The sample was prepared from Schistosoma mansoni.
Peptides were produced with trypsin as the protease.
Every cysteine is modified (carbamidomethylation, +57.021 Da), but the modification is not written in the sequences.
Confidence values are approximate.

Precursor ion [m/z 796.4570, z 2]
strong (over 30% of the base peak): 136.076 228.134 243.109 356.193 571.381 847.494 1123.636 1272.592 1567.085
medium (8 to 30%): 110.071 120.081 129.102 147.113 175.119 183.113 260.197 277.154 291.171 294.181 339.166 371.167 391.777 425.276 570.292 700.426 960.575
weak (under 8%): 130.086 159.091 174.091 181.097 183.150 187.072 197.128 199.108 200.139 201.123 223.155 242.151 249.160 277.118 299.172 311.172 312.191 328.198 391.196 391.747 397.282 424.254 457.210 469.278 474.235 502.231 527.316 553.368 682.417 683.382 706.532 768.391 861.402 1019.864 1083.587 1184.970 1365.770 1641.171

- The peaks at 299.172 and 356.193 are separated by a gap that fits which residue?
  The interval measures 57.021 and matches glycine (G), residue mass 57.021.

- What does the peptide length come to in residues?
  Length: 14 residues.

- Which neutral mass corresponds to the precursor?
  1590.899 Da, where the mass equals 2 times (m/z − 1.00728).

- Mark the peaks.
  {"147.113": "y1", "260.197": "y2", "571.381": "y5", "700.426": "y6", "847.494": "y7", "424.254": "y7²⁺", "960.575": "y8", "1123.636": "y9", "228.134": "b2", "299.172": "b3", "356.193": "b4", "469.278": "b5", "129.102": "y1-H2O", "130.086": "y1-NH3", "553.368": "y5-H2O", "682.417": "y6-H2O", "339.166": "b4-NH3", "200.139": "a2", "328.198": "a4", "181.097": "internal-PT-H2O", "199.108": "internal-PT", "242.151": "internal-AGL", "243.109": "internal-NAG", "249.160": "internal-LY-CO", "277.118": "internal-FE", "277.154": "internal-LY", "294.181": "internal-PTI-H2O", "312.191": "internal-PTI", "425.276": "internal-PTIL", "120.081": "Imm-F", "136.076": "Imm-Y"}

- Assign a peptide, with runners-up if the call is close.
  1. INAGLYIFEPTILK: firm

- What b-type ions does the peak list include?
  b2, b3, b4 and b5.

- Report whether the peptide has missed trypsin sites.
  Zero missed sites.

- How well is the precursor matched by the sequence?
  Calculated m/z 796.4583 implies an error of -1.7 ppm.